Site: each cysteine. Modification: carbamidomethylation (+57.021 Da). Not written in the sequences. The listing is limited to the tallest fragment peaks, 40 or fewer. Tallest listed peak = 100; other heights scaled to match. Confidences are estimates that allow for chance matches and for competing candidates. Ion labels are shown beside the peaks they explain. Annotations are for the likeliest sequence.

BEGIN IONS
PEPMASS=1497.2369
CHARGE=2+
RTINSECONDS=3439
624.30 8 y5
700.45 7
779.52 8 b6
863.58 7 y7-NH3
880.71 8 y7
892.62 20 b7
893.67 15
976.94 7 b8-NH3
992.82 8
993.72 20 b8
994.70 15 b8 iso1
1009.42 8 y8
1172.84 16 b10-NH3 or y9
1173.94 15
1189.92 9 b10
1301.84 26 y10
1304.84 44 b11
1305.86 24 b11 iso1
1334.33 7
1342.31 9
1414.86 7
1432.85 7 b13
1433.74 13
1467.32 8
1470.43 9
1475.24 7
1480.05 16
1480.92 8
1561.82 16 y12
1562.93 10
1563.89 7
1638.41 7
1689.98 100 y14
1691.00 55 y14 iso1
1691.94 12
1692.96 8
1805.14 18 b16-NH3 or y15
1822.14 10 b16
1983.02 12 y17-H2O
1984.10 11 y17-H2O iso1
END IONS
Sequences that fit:
1) KFNIEFITPVDGAFLEYEQQSENFK - 99%
Modified residues: none | Monoisotopic mass: 2992.4495 Da | Mass error: +3.3 ppm | Cleavages seen: 11 of 24 | Precursor neutral mass: 2992.459 Da | Residues whose order the peaks leave open: K1-F6, P9-V10, G12-A13, F14-L15, S21-K25

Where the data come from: Taxonomy: Bacillus subtilis subsp. subtilis str. 168. Experimental condition: strain: 168 trp+; material: cells (intracellular proteins); extract: Lys-C digest; method: LTQ Orbitrap Elite, CID. Peptide fragmentation: CID. The fragment scans are low resolution (about ±0.5 m/z).